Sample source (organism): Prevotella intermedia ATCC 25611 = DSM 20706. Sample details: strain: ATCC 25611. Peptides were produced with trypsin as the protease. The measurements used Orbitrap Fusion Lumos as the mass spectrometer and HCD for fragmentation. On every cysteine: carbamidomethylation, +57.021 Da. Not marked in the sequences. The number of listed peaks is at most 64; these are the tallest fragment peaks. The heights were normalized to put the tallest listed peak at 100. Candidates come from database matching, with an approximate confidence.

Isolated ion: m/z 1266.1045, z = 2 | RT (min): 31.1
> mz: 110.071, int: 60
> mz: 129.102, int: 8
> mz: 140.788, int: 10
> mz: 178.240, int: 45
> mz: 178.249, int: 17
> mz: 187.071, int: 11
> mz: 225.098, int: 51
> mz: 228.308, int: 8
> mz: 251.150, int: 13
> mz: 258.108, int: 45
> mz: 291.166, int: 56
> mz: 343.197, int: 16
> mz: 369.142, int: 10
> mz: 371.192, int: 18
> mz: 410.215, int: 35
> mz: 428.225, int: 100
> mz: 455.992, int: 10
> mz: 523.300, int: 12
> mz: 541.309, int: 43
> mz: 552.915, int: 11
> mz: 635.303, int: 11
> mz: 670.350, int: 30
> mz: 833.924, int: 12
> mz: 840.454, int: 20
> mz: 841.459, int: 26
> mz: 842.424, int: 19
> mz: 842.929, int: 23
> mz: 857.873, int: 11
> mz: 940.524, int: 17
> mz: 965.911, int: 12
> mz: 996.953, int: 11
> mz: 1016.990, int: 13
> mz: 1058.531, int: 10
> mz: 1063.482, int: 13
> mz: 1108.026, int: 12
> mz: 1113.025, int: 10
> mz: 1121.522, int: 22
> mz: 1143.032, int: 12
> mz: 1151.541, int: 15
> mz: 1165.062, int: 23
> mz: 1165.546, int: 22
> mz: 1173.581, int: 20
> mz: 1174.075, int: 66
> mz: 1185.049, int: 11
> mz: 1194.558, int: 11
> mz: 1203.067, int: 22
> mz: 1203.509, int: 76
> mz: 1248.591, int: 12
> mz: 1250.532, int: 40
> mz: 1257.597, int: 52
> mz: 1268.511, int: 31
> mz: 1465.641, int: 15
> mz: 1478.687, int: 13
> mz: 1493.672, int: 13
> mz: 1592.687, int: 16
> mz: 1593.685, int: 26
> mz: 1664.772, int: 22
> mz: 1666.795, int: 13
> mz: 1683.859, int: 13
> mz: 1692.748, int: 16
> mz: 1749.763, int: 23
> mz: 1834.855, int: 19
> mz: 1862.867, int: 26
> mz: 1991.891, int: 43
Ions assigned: 291.166: y3, 428.225: y4, 541.309: y5, 670.350: y6, 840.454: y8, 187.071: b2, 258.108: b3, 371.192: b4, 1592.687: b14, 129.102: y1-H2O, 410.215: y4-H2O, 523.300: y5-H2O, 343.197: a4, 1257.597: p-NH3 2+, 110.071: imm H, 1593.685: b14 isotope
Sequence: ADAIEYADERDQSQVGIEIHSGK (0.90)
Molecular formula: C106H167N31O41
Precursor mass error: +0.3 ppm
Share of listed intensity explained: 36%
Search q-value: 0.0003